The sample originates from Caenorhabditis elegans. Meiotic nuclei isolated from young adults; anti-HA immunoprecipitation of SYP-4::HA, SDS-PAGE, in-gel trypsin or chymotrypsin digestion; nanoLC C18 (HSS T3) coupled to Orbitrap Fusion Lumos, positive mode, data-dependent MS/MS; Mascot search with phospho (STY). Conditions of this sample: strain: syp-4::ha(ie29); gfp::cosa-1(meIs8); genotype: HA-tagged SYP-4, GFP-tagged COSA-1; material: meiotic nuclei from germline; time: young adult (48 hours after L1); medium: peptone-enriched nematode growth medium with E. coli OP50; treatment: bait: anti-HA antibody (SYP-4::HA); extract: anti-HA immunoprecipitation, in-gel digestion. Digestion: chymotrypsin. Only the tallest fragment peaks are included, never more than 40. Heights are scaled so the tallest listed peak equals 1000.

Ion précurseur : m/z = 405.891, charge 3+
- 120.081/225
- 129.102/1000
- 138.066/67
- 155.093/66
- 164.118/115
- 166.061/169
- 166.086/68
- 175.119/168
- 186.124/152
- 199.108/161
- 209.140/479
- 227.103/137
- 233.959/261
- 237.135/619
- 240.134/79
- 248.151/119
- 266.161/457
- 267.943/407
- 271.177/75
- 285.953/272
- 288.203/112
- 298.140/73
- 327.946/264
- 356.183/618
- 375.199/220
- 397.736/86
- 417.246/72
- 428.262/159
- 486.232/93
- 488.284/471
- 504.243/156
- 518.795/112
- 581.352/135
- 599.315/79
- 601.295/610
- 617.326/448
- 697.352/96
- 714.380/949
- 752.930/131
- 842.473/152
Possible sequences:
1) HVHKPEAERL	0.99
Chemical formula: C53H86N18O15
Monoisotopic mass: 1214.6520 Da
Explained intensity: 50%
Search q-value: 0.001
Organism: Caenorhabditis elegans
Neutral mass: 1214.651 Da
Stretches of unproven order: H1-V2, R9-L10
Marked peaks:
199.108  internal PE-CO
209.140  a2+
227.103  internal PE
237.135  b2+
266.161  internal HK
271.177  y2-NH3+
288.203  y2+
298.140  internal PEA
356.183  b3-H2O+
417.246  y3+
486.232  internal EAER
488.284  y4+
599.315  y5-H2O+
617.326  y5+
697.352  y6-NH3+
714.380  y6+
842.473  y7+